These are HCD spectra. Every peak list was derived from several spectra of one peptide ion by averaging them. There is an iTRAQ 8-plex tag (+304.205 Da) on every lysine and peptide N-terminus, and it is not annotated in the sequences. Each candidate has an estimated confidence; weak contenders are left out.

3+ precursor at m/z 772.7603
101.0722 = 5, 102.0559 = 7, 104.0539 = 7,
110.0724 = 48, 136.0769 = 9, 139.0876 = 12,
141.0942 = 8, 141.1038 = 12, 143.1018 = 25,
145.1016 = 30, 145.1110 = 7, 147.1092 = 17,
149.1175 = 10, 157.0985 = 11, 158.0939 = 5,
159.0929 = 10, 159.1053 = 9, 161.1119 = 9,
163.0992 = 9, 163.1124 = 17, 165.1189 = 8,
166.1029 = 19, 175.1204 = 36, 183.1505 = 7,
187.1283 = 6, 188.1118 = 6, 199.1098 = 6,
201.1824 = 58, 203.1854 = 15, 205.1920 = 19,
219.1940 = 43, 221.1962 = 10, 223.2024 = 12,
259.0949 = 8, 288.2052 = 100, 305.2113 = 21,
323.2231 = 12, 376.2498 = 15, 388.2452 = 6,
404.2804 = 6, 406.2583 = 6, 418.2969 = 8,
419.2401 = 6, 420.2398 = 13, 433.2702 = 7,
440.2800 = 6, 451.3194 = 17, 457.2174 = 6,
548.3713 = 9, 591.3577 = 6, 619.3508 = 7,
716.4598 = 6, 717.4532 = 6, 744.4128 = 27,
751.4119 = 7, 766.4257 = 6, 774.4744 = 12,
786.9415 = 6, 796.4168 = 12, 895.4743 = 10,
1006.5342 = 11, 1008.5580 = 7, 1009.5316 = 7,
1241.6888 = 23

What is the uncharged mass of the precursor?
2315.259 Da, found by subtracting 1.00728 from the m/z and multiplying the difference by 3.

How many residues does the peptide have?
A total of 14 residues.

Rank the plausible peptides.
TFNEVNMKPIMDLR
Estimated confidence: 99%
Close rivals: none close

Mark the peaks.
102.0559: imm. E, 104.0539: imm. M, 158.0939: y1-17, 175.1204: y1, 288.2052: y2, 305.2113: whole tag, 406.2583: b1, 457.2174: int(PIMD), 744.4128: y6, 786.9415: b8^2, 796.4168: b4, 1006.5342: b12-17^2, 1009.5316: b6

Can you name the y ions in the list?
y1, y2 and y6.

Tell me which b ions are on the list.
b1, b4, b6 and b8.